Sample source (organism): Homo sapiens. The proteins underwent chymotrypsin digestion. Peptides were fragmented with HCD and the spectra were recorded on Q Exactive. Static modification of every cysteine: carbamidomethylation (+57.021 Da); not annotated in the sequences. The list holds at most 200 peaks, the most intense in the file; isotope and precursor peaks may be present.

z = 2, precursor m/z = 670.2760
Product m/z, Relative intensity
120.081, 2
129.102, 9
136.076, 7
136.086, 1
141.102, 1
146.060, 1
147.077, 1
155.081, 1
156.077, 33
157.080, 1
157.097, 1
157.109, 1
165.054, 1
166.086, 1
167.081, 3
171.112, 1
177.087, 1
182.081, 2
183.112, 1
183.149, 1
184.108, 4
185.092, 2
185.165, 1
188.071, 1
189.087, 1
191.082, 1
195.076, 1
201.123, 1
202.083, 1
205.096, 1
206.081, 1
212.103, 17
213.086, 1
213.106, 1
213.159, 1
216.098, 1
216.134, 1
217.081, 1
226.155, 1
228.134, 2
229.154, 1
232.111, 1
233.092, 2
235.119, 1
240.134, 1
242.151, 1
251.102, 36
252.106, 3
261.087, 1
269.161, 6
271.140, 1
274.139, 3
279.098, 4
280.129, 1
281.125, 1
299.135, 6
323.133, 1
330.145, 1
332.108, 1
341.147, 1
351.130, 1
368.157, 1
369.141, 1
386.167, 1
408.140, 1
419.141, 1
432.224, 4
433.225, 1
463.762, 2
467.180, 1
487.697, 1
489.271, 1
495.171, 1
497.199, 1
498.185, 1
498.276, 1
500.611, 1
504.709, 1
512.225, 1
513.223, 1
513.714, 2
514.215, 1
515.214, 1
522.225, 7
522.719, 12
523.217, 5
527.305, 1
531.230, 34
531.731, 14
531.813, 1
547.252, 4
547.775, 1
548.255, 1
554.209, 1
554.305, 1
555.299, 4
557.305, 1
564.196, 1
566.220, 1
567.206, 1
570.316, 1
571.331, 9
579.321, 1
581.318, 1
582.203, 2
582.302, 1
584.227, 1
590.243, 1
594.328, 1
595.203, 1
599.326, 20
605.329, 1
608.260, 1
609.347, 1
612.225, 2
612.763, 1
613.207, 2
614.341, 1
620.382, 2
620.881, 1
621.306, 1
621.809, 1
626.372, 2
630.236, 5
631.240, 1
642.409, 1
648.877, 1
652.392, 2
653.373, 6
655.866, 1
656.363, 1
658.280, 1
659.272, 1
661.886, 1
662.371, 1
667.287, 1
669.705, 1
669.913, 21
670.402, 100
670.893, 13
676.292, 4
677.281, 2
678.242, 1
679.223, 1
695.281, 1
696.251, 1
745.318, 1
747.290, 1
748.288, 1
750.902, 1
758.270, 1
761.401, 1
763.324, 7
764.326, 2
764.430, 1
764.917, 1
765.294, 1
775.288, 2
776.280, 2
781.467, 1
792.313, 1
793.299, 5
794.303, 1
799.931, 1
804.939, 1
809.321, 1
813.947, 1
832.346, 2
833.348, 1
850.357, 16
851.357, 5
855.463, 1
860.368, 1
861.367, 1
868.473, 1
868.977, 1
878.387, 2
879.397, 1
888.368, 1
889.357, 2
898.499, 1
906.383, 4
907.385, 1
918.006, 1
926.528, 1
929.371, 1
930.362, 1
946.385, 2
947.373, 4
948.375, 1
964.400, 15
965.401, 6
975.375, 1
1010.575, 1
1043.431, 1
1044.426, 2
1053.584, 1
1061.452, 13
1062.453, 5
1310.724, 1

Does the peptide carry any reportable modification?
No, none.

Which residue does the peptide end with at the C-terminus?
That is histidine (H).

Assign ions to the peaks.
a2+ (251.102); y9++ (531.230); y1+ (156.077); int PN (212.103); y7+ (850.357); y8+ (964.400); y9++ iso1 (531.731); y9+ (1061.452); y9-NH3++ (522.719); immonium Y (136.076); y9-H2O++ (522.225); y6+ (763.324); y8+ iso1 (965.401); int PNS (299.135); y2+ (269.161); y7+ iso1 (851.357); y9+ iso1 (1062.453); y9-NH3++ iso1 (523.217); b7+ (793.299); int PNSSED (630.236); y3+ (432.224); y4+ (547.252); b2+ (279.098); int PN-CO (184.108); y5+ (676.292); y8-NH3+ (947.373); a2+ iso1 (252.106); b7-NH3+ (776.280); y7-H2O+ (832.346); b7-H2O+ (775.288); y9-NH3+ (1044.426); y6+ iso1 (764.326); y8-H2O+ (946.385); int NS (202.083); b2-H2O+ (261.087); int SEDY (495.171); y8-NH3+ iso1 (948.375); y5-H2O+ (658.280); int PN iso1 (213.106); int PNS-H2O (281.125); b7+ iso1 (794.303); int PNSSED iso1 (631.240); y1+ iso1 (157.080); int PNSS (386.167); int EDY (408.140); int SE (217.081); y7-H2O+ iso1 (833.348); y4+ iso1 (548.255); y10++ (612.763); y6-H2O+ (745.318); int SSED (419.141); int SED (332.108); int SE-CO (189.087); y3+ iso1 (433.225)

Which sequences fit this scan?
DYPNSSEDYIH, probability 99%

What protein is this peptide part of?
Probable ATP-dependent RNA helicase DDX5 (DDX5, P17844), residues 417 to 427.